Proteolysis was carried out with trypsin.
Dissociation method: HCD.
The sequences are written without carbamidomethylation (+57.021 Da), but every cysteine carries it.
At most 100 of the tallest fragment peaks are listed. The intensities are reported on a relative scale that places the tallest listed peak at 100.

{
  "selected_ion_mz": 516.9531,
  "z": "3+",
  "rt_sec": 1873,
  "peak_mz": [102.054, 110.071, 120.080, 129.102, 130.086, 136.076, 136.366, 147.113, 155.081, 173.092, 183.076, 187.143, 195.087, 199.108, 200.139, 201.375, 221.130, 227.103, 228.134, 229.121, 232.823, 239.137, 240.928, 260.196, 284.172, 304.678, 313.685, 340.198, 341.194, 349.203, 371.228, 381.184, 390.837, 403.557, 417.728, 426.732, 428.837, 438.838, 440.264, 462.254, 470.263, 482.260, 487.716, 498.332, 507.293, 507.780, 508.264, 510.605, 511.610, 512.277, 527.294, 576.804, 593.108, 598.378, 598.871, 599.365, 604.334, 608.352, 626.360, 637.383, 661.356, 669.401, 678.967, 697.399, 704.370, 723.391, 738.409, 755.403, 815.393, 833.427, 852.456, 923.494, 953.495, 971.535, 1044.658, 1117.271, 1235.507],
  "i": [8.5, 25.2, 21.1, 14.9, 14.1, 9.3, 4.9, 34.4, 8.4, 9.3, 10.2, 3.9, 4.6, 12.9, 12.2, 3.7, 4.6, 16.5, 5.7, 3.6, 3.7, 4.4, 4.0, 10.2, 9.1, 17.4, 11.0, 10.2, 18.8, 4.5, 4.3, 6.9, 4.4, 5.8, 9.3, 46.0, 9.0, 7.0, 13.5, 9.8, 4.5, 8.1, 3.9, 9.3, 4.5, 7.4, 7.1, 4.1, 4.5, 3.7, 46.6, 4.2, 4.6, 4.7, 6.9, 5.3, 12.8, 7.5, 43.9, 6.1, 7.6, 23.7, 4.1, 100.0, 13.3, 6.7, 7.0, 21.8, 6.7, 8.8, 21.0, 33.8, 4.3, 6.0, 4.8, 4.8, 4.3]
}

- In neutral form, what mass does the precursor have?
  Result 1547.837 Da; calc: (m/z − 1.00728) × 3.

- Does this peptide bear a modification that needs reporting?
  Modified: yes (acetylation on the N-terminus).

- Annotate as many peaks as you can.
  147.11 -> y1 +K, 284.17 -> y2 +H, 341.19 -> y3 +G, 527.29 -> y5 +SV, 755.40 -> y7 +EV, 852.46 -> y8 +P, 426.73 -> y8++, 440.26 -> b4, 626.36 -> b6 +VS, 313.69 -> b6++, 697.40 -> b7 +A, 349.20 -> b7++, 923.49 -> b9 +PE, 462.25 -> b9++, 129.10 -> y1-H2O, 130.09 -> y1-NH3, 417.73 -> y8-H2O++, 608.35 -> b6-H2O, 304.68 -> b6-H2O++, 340.20 -> b7-H2O++, 669.40 -> a7, 195.09 -> int. GH, 199.11 -> int. PE-CO, 227.10 -> int. PE, 102.05 -> imm. E, 110.07 -> imm. H

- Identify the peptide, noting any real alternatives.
  1) (ac)-AGLRVSAPEVSVGHK (prob. 99%)

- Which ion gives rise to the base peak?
  m/z 697.399 corresponds to b7, i.e. the first 7 residues (AGLRVSA), charge 1+.

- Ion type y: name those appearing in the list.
  y1, y2, y3, y5, y7 and y8.

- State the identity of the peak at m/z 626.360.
  You are looking at b6 at m/z 626.360, which corresponds to the first 6 residues (AGLRVS), charge 1+.